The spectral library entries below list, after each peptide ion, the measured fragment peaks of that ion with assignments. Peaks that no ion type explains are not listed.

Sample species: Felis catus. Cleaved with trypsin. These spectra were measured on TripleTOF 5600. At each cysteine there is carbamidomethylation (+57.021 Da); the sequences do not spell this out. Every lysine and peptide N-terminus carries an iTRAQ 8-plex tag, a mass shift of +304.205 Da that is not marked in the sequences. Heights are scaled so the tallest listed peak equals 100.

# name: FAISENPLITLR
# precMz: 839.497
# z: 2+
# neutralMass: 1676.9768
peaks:
> 1373.75 (100) b10-NH3
> 1226.72 (70) y11
> 452.27 (53) b1
> 1042.58 (48) y9
> 175.12 (38) y1
> 1155.68 (36) y10
> 523.32 (26) b2
> 424.28 (23) a1
> 826.52 (22) y7
> 966.52 (22) b6
> 712.48 (20) y6
> 636.40 (19) b3
> 852.47 (12) b5
> 495.32 (10) a2
> 955.56 (9) y8
> 1176.64 (9) b8
Confidence: near certain

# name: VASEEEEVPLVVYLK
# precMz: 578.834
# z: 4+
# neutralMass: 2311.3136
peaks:
> 404.28 (100) b1
> 451.32 (69) y1
> 136.08 (65) Imm-Y
> 475.32 (40) b2
> 310.21 (33) VPL internal
> 1078.52 (32) b7
> 691.40 (31) b4
> 727.47 (29) y3
> 820.44 (24) b5
> 562.35 (24) b3
> 949.48 (21) b6
> 564.41 (21) y2
> 1177.60 (19) b8
> 1060.51 (15) b7-H2O
> 102.05 (15) Imm-E
> 376.28 (14) a1
> 826.53 (14) y4
> 544.34 (12) b3-H2O
> 409.29 (12) VPLV internal
> 673.40 (10) b4-H2O
> 475.30 (10) LVVY internal
> 1050.53 (10) a7
> 925.61 (9) y5
Confidence: near certain

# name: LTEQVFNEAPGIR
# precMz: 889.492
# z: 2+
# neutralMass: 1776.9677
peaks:
> 418.29 (100) b1
> 425.25 (46) y4-NH3
> 442.28 (42) y4
> 1130.63 (35) y10
> 776.46 (24) b4
> 648.39 (21) b3
> 305.21 (20) intact tag
> 1360.71 (20) y12
> 513.32 (19) y5
> 881.49 (17) prec-NH3 2+ iso1
> 501.33 (16) b2-H2O
> 1136.64 (16) b7
> 496.29 (15) y5-NH3
> 1265.68 (15) b8
> 903.47 (14) y8
> 880.99 (13) prec-NH3 2+
Confidence: near certain

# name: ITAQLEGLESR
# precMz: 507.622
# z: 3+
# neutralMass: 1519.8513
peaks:
> 418.29 (100) b1
> 175.12 (68) y1
> 262.15 (45) y2
> 158.09 (39) y1-NH3
> 501.33 (32) b2-H2O
> 690.34 (32) y6
> 561.31 (29) y5
> 519.34 (26) b2
> 718.43 (17) b4
> 390.30 (17) a1
> 245.12 (16) y2-NH3
> 300.15 (16) LEG internal
> 391.19 (15) y3
> 803.42 (14) y7
> 590.38 (14) b3
> 672.32 (12) y6-H2O
Confidence: near certain